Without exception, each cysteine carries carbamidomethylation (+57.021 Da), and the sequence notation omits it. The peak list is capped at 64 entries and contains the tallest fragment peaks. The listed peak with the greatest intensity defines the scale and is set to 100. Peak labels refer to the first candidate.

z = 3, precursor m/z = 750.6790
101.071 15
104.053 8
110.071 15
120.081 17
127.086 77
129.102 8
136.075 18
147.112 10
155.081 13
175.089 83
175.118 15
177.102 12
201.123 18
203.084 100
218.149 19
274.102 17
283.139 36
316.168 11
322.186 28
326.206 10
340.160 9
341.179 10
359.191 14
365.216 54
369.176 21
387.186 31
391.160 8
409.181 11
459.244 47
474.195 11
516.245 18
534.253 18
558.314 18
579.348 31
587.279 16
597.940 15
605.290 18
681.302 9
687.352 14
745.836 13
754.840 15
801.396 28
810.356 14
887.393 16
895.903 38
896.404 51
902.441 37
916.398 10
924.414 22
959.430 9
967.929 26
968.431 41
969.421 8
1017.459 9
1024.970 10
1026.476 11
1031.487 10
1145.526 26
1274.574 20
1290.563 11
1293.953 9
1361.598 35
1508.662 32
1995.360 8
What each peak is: 175.118: y1 +R | 322.186: y2 +F | 459.244: y3 +H | 558.314: y4 +V | 687.352: y5 +E | 801.396: y6 +N | 902.441: y7 +T | 1031.487: y8 +E | 516.245: y8++ | 1145.526: y9 +N | 1274.574: y10 +E | 1361.598: y11 +S | 681.302: y11++ | 1508.662: y12 +F | 754.840: y12++ | 895.903: y15++ +PGQ | 924.414: y16++ +G | 967.929: y17++ +S | 203.084: b2 +AM | 316.168: b3 +L | 745.836: y12-H2O++ | 810.356: y13-NH3++ | 887.393: y15-NH3++ | 959.430: b10-NH3 | 175.089: a2 | 127.086: GP-CO internal | 155.081: GP internal | 201.123: LS internal | 283.139: PGQ internal | 340.160: GPGQ internal | 101.071: immonium Q | 104.053: immonium M | 110.071: immonium H | 120.081: immonium F | 896.404: y15++ isotope | 968.431: y17++ isotope
Proposed peptides:
1. AMLSGPGQFSENETNEVHFR (firm)
Chemical formula: C96H144N28O33S
Precursor error: -0.9 ppm
Share of listed intensity explained: 70%
Bond coverage: 16 of 19
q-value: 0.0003
Protein match: Elongin-C (LOC116298834, A0A6P8IC78)
Location: 54-73
Order taken from the database: A1-M2, P6-Q8

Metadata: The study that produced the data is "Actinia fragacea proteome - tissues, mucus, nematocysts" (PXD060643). Biological source: Actinia fragacea. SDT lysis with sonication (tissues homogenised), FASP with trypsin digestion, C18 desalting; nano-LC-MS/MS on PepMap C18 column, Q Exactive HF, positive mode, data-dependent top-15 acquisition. The peptides come from proteins digested with trypsin. Acquired on Q Exactive HF.